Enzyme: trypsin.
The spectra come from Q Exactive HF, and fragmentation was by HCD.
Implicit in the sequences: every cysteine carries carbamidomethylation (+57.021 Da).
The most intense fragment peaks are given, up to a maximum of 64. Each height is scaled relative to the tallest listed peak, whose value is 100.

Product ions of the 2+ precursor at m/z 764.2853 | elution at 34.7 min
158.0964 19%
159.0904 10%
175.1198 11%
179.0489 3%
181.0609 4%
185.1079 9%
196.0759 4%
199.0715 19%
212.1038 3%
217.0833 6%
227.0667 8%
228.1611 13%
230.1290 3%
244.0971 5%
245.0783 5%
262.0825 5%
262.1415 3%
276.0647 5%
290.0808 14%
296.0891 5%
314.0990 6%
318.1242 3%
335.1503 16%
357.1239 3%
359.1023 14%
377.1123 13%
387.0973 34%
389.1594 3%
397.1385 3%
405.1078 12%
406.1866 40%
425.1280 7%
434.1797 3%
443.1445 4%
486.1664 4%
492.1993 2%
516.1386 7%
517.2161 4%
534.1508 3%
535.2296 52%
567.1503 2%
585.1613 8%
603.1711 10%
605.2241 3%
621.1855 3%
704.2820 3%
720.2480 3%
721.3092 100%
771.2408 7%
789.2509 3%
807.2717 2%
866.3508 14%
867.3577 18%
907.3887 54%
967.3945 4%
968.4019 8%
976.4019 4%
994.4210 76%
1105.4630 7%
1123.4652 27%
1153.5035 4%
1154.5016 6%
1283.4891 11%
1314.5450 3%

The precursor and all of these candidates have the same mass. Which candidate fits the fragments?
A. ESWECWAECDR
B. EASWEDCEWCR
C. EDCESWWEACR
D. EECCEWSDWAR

C, namely EDCESWWEACR.

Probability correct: 99%
Explained peaks: 175.1198 = y1, 335.1503 = y2, 406.1866 = y3, 535.2296 = y4, 721.3092 = y5, 907.3887 = y6, 994.4210 = y7, 1123.4652 = y8, 1283.4891 = y9, 245.0783 = b2, 405.1078 = b3, 534.1508 = b4, 621.1855 = b5, 318.1242 = y2-NH3, 389.1594 = y3-NH3, 517.2161 = y4-H2O, 704.2820 = y5-NH3, 976.4019 = y7-H2O, 1105.4630 = y8-H2O, 227.0667 = b2-H2O, 387.0973 = b3-H2O, 516.1386 = b4-H2O, 603.1711 = b5-H2O, 789.2509 = b6-H2O, 217.0833 = a2, 377.1123 = a3, 276.0647 = int. DC, 290.0808 = int. CE, 159.0904 = Imm-W